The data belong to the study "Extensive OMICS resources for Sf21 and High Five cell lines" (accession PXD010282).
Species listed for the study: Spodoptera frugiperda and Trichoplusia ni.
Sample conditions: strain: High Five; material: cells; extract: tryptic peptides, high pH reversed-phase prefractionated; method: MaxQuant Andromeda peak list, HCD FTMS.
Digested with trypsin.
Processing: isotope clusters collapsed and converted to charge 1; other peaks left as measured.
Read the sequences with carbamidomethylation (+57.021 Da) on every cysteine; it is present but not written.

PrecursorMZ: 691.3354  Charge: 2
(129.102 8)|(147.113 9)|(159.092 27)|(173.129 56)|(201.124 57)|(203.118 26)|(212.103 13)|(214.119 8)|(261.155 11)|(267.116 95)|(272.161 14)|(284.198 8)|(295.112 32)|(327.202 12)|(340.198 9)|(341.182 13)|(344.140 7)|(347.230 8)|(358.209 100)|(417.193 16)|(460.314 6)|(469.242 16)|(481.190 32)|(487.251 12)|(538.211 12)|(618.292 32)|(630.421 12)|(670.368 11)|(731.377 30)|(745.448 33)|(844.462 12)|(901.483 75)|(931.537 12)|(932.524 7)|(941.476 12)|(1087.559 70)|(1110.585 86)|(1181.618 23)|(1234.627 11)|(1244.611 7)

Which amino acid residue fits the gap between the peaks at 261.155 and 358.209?
The peaks are 97.054 apart, matching proline (P) with residue mass 97.053.

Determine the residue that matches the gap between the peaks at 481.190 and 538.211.
The observed gap, 57.021, agrees with the residue mass of glycine (G), 57.021.

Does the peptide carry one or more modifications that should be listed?
Yes, it has oxidation on M1.

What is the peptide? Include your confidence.
M(+15.99)FWGLIMEPNK - 99%

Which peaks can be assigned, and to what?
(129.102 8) y1-18|(147.113 9) y1|(159.092 27) imm W|(173.129 56) unassigned|(201.124 57) unassigned|(203.118 26) unassigned|(212.103 13) int PN|(214.119 8) unassigned|(261.155 11) y2|(267.116 95) a2|(272.161 14) unassigned|(284.198 8) int GLI|(295.112 32) b2|(327.202 12) unassigned|(340.198 9) y3-18|(341.182 13) y3-17|(344.140 7) unassigned|(347.230 8) unassigned|(358.209 100) y3|(417.193 16) b3-64|(460.314 6) unassigned|(469.242 16) y4-18|(481.190 32) b3|(487.251 12) y4|(538.211 12) b4|(618.292 32) y5|(630.421 12) unassigned|(670.368 11) unassigned|(731.377 30) y6|(745.448 33) unassigned|(844.462 12) y7|(901.483 75) y8|(931.537 12) unassigned|(932.524 7) unassigned|(941.476 12) unassigned|(1087.559 70) y9|(1110.585 86) unassigned|(1181.618 23) unassigned|(1234.627 11) y10|(1244.611 7) unassigned